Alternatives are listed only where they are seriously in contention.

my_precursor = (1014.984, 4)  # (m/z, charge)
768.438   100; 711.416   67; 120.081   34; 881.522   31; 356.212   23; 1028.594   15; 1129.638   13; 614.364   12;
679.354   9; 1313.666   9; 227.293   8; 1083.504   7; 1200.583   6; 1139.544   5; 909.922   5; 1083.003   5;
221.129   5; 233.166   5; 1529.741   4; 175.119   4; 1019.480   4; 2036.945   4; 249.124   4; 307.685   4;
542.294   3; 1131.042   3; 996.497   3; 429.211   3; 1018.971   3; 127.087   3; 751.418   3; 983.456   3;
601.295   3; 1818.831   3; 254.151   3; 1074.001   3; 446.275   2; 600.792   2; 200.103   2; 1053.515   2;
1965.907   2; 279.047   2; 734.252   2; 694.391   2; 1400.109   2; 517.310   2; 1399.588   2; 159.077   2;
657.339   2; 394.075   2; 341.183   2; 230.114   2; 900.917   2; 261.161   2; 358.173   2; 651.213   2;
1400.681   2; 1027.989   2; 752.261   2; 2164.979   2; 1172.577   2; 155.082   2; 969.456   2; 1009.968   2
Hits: {"TGAQAIHPGYGFLSESSDFAQLC(mmts)EDSGLTFIGPPASAIR": "99%"}
Chemical formula: C179H270N46O58S2; Intensity explained: 92%; Bond coverage: 25 of 38; Neutral mass: 4055.907 Da; Order taken from the database: T1-G2, P8-Y10, S14-E15, S16-D18, C23-L28, S36-I38
Assignments: 175.119 = y1 +R, 446.275 = y4 +SAI, 517.310 = y5 +A, 614.364 = y6 +P, 307.685 = y6++, 711.416 = y7 +P, 356.212 = y7++, 768.438 = y8 +G, 881.522 = y9 +I, 1028.594 = y10 +F, 1129.638 = y11 +T, 159.077 = b2 +TG, 230.114 = b3 +A, 358.173 = b4 +Q, 429.211 = b5 +A, 542.294 = b6 +I, 679.354 = b7 +H, 996.497 = b10 +PGY, 1053.515 = b11 +G, 1200.583 = b12 +F, 600.792 = b12++, 1313.666 = b13 +L, 657.339 = b13++, 1529.741 = b15 +SE, 1818.831 = b18 +SSD, 909.922 = b18++, 1965.907 = b19 +F, 983.456 = b19++, 2036.945 = b20 +A, 1018.971 = b20++, 1083.003 = b21++ +Q, 1139.544 = b22++ +L, 694.391 = y7-NH3, 900.917 = b18-H2O++, 1009.968 = b20-H2O++, 1074.001 = b21-H2O++, 1399.588 = b27-NH3++, 127.087 = int PG-CO, 155.082 = int PG, 200.103 = int AQ, 221.129 = int TF-CO, 233.166 = int FL-CO, 249.124 = int TF, 261.161 = int FL, 279.047 = int C(mmts)E, 394.075 = int C(mmts)ED, 120.081 = Imm-F, 601.295 = b12++ M+1, 1019.480 = b20++ M+1, 1083.504 = b21++ M+1

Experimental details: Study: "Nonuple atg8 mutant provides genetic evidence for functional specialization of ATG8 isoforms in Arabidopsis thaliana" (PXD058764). Species sampled: Arabidopsis thaliana. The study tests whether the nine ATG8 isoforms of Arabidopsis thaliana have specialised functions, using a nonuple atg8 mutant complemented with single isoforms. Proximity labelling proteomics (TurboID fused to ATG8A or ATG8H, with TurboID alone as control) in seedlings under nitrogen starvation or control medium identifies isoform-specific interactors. Digestion was done with trypsin. Instrument: Orbitrap Exploris 480 (fragmentation by HCD).